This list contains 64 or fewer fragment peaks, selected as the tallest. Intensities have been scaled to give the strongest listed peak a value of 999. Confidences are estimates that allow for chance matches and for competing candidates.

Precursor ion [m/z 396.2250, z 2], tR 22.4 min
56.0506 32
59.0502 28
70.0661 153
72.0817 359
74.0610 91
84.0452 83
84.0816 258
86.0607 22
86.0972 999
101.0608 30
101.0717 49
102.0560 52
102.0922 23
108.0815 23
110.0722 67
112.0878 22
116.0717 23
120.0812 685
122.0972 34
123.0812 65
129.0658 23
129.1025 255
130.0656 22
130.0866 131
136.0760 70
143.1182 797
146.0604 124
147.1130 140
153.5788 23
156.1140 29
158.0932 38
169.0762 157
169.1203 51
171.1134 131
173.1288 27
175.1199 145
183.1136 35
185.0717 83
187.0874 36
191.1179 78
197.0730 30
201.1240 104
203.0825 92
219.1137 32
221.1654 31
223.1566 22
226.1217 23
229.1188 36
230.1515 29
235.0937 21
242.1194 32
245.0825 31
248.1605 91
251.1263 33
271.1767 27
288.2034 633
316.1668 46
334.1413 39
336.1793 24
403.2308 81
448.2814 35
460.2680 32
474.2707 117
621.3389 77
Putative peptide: GLFADIR
Probability correct: 98%
Mass error: +2.2 ppm; Bonds covered: 5 of 6; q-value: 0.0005; Protein: General secretion pathway protein F (gspF, A0A0K2GC48); Residues: 108-114; Taxon: Nitrospira moscoviensis; Order not shown by the fragments: G1-L2
Marked peaks:
56.0506 32 ?
59.0502 28 ?
70.0661 153 ?
72.0817 359 ?
74.0610 91 ?
84.0452 83 ?
84.0816 258 ?
86.0607 22 ?
86.0972 999 Imm-L/I
101.0608 30 ?
101.0717 49 ?
102.0560 52 ?
102.0922 23 ?
108.0815 23 ?
110.0722 67 ?
112.0878 22 Imm-R-NH3
116.0717 23 ?
120.0812 685 Imm-F
122.0972 34 ?
123.0812 65 ?
129.0658 23 ?
129.1025 255 ?
130.0656 22 ?
130.0866 131 ?
136.0760 70 ?
143.1182 797 a(2)
146.0604 124 ?
147.1130 140 ?
153.5788 23 ?
156.1140 29 ?
158.0932 38 y(1)-NH3
169.0762 157 ?
169.1203 51 ?
171.1134 131 b(2)
173.1288 27 ?
175.1199 145 y(1)
183.1136 35 ?
185.0717 83 ?
187.0874 36 ?
191.1179 78 internal-FA-CO
197.0730 30 ?
201.1240 104 internal-DI-CO
203.0825 92 ?
219.1137 32 internal-FA
221.1654 31 ?
223.1566 22 ?
226.1217 23 ?
229.1188 36 internal-DI
230.1515 29 ?
235.0937 21 ?
242.1194 32 ?
245.0825 31 ?
248.1605 91 ?
251.1263 33 ?
271.1767 27 y(2)-NH3
288.2034 633 y(2)
316.1668 46 ?
334.1413 39 internal-FAD
336.1793 24 ?
403.2308 81 y(3)
448.2814 35 ?
460.2680 32 ?
474.2707 117 y(4)
621.3389 77 y(5)

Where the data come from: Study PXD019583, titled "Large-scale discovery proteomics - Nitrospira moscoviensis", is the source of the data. Material from Nitrospira moscoviensis was analysed. Conditions of this sample: strain: M-1; genome: NZ_CP011801.1; material: cells; medium: NOB mineral salts medium with nitrite; setting: membrane bioreactor, steady state; extract: membrane protein fraction (DDM solubilised). The enzyme used for digestion was trypsin. Spectra were acquired on Q Exactive.